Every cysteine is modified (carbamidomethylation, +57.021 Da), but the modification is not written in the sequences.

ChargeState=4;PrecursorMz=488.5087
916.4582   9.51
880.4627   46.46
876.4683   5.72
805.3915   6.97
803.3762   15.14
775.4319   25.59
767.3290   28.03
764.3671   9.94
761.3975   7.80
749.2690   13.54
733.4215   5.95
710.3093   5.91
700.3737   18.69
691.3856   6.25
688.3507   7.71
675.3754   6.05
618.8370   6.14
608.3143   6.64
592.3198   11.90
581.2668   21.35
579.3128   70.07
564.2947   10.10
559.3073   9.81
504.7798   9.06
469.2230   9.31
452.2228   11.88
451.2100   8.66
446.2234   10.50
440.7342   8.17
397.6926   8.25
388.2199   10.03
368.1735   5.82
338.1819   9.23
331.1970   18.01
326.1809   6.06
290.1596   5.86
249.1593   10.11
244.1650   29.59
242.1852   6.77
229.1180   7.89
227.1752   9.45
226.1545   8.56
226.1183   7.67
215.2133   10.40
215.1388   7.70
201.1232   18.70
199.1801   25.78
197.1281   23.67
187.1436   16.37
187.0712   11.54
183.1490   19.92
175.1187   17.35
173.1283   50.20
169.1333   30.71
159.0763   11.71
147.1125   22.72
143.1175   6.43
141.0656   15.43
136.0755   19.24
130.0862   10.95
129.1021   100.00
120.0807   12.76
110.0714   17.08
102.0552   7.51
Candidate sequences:
  ADKNLHDIKIDELDSPK (0.99)
Modifications: none; Chemical formula: C84H139N23O30; Calculated mass: 1950.0058 Da; Bonds covered: 10 of 16
Fragment ions:
ion	m/z
y1	147.1125
y2	244.1650
y3	331.1970
y4	446.2234
y5	559.3073
y6	688.3507
y7	803.3762
y8	916.4582
b2	187.0712
b7++	397.6926
y1-H2O	129.1021
y1-NH3	130.0862
y2-H2O	226.1545
a2	159.0763
Imm-E	102.0552
Imm-H	110.0714

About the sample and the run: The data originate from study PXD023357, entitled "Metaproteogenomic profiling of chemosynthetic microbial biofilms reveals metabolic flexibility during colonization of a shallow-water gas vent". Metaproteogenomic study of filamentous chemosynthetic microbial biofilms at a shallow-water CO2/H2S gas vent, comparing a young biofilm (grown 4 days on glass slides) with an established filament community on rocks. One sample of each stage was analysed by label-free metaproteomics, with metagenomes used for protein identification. The sample: organism: microbial mat metagenome (Epsilon- and Gammaproteobacteria); material: filamentous microbial biofilm; setting: shallow-water marine gas vent, about 3 m depth; extract: total protein, Laemmli buffer and urea, in-gel trypsin digest; method: label-free nanoLC-MS/MS, C18, Q Exactive HF, data-dependent acquisition. Proteolysis was carried out with trypsin.